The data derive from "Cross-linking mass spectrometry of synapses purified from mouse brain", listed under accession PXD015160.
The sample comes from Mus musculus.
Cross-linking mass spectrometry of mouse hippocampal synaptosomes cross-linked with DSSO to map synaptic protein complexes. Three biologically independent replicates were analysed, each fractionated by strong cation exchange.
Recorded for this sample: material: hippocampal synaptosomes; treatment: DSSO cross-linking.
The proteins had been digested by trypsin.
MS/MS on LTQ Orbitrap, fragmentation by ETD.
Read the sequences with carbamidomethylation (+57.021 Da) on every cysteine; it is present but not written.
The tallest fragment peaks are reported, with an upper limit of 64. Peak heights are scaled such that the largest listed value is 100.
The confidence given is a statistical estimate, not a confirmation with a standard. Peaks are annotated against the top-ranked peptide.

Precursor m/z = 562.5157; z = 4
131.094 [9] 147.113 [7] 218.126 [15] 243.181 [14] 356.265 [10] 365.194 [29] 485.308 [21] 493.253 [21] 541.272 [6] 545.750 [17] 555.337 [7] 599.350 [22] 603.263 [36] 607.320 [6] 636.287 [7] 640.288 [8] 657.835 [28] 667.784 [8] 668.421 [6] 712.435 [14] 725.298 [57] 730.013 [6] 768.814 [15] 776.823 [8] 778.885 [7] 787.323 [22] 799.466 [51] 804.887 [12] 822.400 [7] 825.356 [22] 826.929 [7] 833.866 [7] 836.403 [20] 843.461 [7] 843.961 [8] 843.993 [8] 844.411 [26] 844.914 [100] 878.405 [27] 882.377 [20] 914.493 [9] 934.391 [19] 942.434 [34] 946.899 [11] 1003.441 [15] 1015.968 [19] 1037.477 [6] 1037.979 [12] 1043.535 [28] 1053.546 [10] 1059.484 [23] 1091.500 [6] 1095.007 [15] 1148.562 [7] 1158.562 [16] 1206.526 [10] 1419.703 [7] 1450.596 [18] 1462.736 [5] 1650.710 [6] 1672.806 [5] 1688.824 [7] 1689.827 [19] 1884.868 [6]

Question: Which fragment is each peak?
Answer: 131.094 = z1, 147.113 = y1, 218.126 = z2, 243.181 = c2, 356.265 = c3, 365.194 = z3, 485.308 = c4, 493.253 = z4, 545.750 = z8++, 599.350 = c5, 603.263 = z9++, 640.288 = z5, 657.835 = c11++, 667.784 = z10++, 712.435 = c6, 725.298 = z11++, 768.814 = z12++, 787.323 = z6, 799.466 = c7, 804.887 = c13++, 825.356 = z13++, 878.405 = c14++, 882.377 = z14++, 914.493 = c8, 934.391 = z7, 942.434 = c15++, 946.899 = z15++, 1003.441 = z16++, 1015.968 = c16++, 1043.535 = c9, 1059.484 = c17++, 1091.500 = z8+H, 1158.562 = c10, 1206.526 = z9+H, 1450.596 = z11+H, 1650.710 = z13+H

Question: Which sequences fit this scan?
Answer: KPLENLSDEDRFM(ox)M(ox)QFSK
ID confidence: 0.99

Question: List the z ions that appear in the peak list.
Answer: z1, z2, z3, z4, z5, z6, z7, z8, z9, z10, z11, z12, z13, z14, z15 and z16.

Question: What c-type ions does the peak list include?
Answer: c2, c3, c4, c5, c6, c7, c8, c9, c10, c11, c13, c14, c15, c16 and c17.

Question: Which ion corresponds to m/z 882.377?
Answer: The signal at m/z 882.377 corresponds to z14++, namely the last 14 residues (NLSDEDRFMMQFSK), charge 2+.